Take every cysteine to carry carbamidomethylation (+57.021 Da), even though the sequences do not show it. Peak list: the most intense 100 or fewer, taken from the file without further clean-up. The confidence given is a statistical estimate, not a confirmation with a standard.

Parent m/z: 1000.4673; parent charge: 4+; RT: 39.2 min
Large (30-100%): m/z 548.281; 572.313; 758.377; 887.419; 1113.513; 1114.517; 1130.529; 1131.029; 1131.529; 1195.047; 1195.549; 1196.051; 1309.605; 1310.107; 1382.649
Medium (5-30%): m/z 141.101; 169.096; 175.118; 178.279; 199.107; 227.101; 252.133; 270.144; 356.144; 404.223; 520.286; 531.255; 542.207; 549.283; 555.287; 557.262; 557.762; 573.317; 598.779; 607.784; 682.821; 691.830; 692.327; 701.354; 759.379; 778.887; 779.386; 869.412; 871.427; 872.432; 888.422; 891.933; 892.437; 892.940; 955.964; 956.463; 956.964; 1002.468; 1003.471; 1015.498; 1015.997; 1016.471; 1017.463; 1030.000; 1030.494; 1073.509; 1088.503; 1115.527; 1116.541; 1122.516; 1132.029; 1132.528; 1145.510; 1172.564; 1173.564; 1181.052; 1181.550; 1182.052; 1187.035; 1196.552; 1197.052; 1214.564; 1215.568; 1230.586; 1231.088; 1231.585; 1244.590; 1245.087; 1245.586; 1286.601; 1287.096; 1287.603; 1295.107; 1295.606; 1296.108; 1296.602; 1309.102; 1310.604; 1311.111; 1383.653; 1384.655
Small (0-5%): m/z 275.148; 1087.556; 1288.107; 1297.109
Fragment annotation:
175.118 → y1
404.223 → y3
572.313 → y5
701.354 → y6
758.377 → y7
887.419 → y8
1113.513 → y10
557.262 → y10++
1214.564 → y11
607.784 → y11++
1382.649 → y13
691.830 → y13++
548.281 → b4
871.427 → b7
1002.468 → b8
1172.564 → b10
778.887 → b13++
891.933 → b15++
955.964 → b16++
1130.529 → b19++
1195.047 → b20++
1244.590 → b21++
1309.102 → b22++
555.287 → y5-NH3
869.412 → y8-H2O
598.779 → y11-H2O++
682.821 → y13-H2O++
531.255 → b4-NH3
520.286 → a4
141.101 → PA-CO internal
169.096 → PA internal
199.107 → TP internal
227.101 → EP internal
252.133 → PAT-H2O internal
270.144 → PAT internal
356.144 → PEE internal
542.207 → PEEGE internal
549.283 → b4 iso1
557.762 → y10++ iso1
573.317 → y5 iso1
692.327 → y13++ iso1
759.379 → y7 iso1
779.386 → b13++ iso1
872.432 → b7 iso1
888.422 → y8 iso1
892.437 → b15++ iso1
892.940 → b15++ iso2
956.463 → b16++ iso1
956.964 → b16++ iso2
1003.471 → b8 iso1
1114.517 → y10 iso1
1115.527 → y10 iso2
1131.029 → b19++ iso1
1131.529 → b19++ iso2
1132.029 → b19++ iso3
1173.564 → b10 iso1
1195.549 → b20++ iso1
1196.051 → b20++ iso2
1196.552 → b20++ iso3
1215.568 → y11 iso1
1245.087 → b21++ iso1
1245.586 → b21++ iso2
1309.605 → b22++ iso1
1310.107 → b22++ iso2
1310.604 → b22++ iso3
1383.653 → y13 iso1
1384.655 → y13 iso2
Proposed peptides:
1. RYVEPPEMIGPMRPEQFSDEVEPATPEEGEPATQR (99%)
Modified residues: none; Formula: C172H264N46O60S2; Calculated monoisotopic mass: 3997.8462 Da; Bonds covered: 19 of 34; Precursor neutral mass: 3997.840 Da; Order not shown by the fragments: R1-E4, P5-E7, I9-G10, P11-R13, P14-E15, F17-D19, P23-A24, P26-E27, P31-A32, T33-Q34

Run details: Source species: Homo sapiens. The protease here was trypsin. Which instrument and fragmentation? Thermo Orbitrap Fusion Lumos Tribrid and HCD.